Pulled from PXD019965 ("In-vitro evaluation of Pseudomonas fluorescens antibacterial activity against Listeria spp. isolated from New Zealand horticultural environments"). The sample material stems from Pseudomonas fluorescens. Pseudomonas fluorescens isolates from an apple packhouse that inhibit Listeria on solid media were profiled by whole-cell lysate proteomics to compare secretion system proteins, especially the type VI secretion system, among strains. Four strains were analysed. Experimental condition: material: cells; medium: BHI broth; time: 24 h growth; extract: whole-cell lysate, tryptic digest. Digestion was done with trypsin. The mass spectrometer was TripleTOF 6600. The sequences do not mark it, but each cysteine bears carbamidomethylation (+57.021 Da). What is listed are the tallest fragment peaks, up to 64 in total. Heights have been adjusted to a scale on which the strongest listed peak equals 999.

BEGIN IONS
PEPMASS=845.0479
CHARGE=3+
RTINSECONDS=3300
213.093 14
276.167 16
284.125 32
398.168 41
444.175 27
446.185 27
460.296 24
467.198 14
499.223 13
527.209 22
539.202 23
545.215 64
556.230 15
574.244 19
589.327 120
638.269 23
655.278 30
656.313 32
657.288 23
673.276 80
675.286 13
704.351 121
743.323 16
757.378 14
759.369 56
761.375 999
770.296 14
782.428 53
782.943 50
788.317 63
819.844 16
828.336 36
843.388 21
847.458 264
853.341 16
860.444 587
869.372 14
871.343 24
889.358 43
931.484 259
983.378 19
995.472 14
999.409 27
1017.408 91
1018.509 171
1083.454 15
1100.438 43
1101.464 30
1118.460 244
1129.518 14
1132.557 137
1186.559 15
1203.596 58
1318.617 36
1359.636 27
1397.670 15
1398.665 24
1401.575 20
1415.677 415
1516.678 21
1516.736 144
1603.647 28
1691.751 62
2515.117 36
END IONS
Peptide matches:
  ADEQTQDTQTPDANSAVGDELATR (high, 99%)
Chemical formula: C100H161N31O46
Calculated monoisotopic mass: 2532.1212 Da
Error: +0.3 ppm
Bond coverage: 18 of 23
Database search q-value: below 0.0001
From protein: Protein GrpE (grpE, C3K276)
Neutral mass: 2532.122 Da
Order not shown by the fragments: A1-Q4, L21-A22, T23-R24
Assignments: 276.167 -> y2, 460.296 -> y4, 589.327 -> y5, 704.351 -> y6, 761.375 -> y7, 860.444 -> y8, 931.484 -> y9, 1018.509 -> y10, 1132.557 -> y11, 1203.596 -> y12, 1318.617 -> y13, 1415.677 -> y14, 1516.736 -> y15, 444.175 -> b4, 545.215 -> b5, 673.276 -> b6, 788.317 -> b7, 889.358 -> b8, 1017.408 -> b9, 1118.460 -> b10, 1401.575 -> b13, 1186.559 -> y12-17, 1397.670 -> y14-18, 1398.665 -> y14-17, 527.209 -> b5-18, 655.278 -> b6-18, 770.296 -> b7-18, 871.343 -> b8-18, 999.409 -> b9-18, 1100.438 -> b10-18, 284.125 -> int PDA, 398.168 -> int PDAN, 446.185 -> int TQDT